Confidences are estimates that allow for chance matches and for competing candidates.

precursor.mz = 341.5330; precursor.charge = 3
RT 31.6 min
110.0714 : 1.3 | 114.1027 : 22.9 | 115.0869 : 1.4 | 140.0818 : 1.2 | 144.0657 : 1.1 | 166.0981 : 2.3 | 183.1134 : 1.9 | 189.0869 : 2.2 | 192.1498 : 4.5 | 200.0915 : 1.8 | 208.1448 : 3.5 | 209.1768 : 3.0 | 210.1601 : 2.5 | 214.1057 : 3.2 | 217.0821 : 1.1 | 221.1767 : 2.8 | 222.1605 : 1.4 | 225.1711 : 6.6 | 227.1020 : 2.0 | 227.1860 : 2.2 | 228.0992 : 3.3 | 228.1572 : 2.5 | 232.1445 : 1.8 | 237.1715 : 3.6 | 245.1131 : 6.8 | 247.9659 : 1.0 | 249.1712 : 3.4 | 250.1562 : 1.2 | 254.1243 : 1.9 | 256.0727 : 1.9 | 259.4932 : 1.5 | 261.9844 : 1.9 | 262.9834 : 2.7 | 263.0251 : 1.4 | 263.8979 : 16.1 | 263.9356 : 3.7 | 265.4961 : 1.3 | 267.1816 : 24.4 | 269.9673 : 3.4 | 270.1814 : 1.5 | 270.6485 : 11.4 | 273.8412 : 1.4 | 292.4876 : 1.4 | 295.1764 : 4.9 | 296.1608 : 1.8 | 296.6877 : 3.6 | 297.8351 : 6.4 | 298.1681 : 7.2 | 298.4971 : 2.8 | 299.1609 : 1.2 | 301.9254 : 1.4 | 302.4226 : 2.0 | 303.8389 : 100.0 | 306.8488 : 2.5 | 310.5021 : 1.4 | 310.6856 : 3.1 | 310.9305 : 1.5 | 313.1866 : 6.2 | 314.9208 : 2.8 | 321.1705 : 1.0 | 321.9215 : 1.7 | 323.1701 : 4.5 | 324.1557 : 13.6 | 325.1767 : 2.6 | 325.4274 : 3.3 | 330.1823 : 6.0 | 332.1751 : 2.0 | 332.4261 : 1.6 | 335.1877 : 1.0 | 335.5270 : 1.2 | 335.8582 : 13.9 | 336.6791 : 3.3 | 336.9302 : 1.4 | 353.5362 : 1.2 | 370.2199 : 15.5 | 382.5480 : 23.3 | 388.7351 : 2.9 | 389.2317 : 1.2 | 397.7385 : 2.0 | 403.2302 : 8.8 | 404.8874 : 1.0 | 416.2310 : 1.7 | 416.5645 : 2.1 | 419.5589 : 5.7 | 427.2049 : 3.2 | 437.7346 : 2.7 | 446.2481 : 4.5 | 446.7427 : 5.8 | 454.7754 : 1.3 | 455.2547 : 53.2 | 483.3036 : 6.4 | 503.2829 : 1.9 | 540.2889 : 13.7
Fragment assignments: {"370.22": "b3+", "335.86": "precursor-NH3+++", "540.29": "y4+", "270.65": "y4++", "403.23": "y3+", "483.30": "b4+", "446.25": "b7++", "310.69": "b5++", "388.74": "b6++", "437.73": "b7-NH3++", "254.12": "b2-NH3+", "110.07": "imm(H)", "454.78": "y7++", "335.53": "precursor-H2O+++"}
Best match: NRVIHRDL (prob. 65%); RNVLHRDL (prob. 30%)
The fragments do not clearly separate these candidates.

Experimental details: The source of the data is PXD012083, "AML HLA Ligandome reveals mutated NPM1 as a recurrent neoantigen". Sample: Homo sapiens. Conditions of this sample: material: peripheral blood mononuclear cells; clinical group: acute myeloid leukemia; extract: HLA-bound peptides (immunoprecipitation). No protease digestion was performed before the peptides were measured. Fragmentation | CID.